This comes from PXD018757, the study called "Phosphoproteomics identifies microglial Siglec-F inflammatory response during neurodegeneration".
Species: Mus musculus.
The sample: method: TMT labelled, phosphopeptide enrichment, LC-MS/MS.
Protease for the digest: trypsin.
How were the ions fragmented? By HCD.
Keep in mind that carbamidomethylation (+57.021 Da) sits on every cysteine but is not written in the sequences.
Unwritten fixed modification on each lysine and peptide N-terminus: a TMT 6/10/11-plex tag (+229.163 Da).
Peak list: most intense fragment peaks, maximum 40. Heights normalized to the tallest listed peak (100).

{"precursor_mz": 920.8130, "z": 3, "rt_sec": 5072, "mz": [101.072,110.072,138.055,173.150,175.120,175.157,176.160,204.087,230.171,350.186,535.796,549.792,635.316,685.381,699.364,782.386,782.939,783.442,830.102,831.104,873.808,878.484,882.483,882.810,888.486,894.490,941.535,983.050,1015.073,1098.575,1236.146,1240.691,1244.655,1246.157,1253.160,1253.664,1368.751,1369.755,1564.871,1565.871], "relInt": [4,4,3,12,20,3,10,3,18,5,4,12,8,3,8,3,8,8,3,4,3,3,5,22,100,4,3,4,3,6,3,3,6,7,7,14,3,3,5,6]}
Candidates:
  S[Phospho]REDLSAQPVQTKFPAYER | 0.90
Modifications: phosphorylation on S1
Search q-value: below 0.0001
From protein: Tight junction protein 1 (Tjp1, P39447)
Position in protein: 617-635
Neutral mass: 2759.417 Da
Order not fixed by the main ion series: S1-S6, A7-Q8, P9-V10, T12-K13, P15-E18
Peak annotations:
Imm-Q 101.072
y1 175.120
cleaved tag 230.171
b4-H3PO4²⁺ 350.186
b8-H3PO4²⁺ 549.792
y5 635.316
b4-H3PO4 699.364
y6 782.386
y11²⁺ 782.939
y11²⁺ iso1 783.442
y13²⁺ 882.483
b8-H3PO4 1098.575
y8 1240.691
y9 1368.751
y9 iso1 1369.755
y11 1564.871
y11 iso1 1565.871